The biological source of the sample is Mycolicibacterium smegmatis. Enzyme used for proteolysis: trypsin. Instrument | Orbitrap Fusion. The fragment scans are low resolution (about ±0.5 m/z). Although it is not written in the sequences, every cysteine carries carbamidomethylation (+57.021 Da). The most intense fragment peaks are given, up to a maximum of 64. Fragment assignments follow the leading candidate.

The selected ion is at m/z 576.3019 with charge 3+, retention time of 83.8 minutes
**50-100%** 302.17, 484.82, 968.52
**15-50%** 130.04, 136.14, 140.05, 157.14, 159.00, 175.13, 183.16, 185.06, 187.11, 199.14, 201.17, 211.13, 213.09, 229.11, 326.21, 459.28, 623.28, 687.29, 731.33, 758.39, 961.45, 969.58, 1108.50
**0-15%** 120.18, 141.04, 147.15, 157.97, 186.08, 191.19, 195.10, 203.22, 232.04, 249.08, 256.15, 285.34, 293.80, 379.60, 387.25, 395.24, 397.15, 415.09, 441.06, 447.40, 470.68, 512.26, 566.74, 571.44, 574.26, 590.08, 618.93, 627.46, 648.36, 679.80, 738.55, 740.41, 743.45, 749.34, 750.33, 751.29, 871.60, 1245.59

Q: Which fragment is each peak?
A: 175.13 -> y1, 731.33 -> y5, 961.45 -> y7, 1108.50 -> y8, 1245.59 -> y9, 623.28 -> y9(2+), 679.80 -> y10(2+), 751.29 -> y12(2+), 185.06 -> b4(2+), 157.14 -> y1-H2O, 199.14 -> a2, 120.18 -> F immonium, 159.00 -> W immonium

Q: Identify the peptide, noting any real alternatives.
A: ILAAIHFDDLQWER
Chance of being right: 0.99

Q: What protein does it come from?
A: Short-chain dehydrogenase/reductase SDR (MSMEI_0857, I7FX58), residues 155 to 168.

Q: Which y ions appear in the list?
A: y1, y5, y7, y8, y9, y10 and y12.

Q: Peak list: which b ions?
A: b4.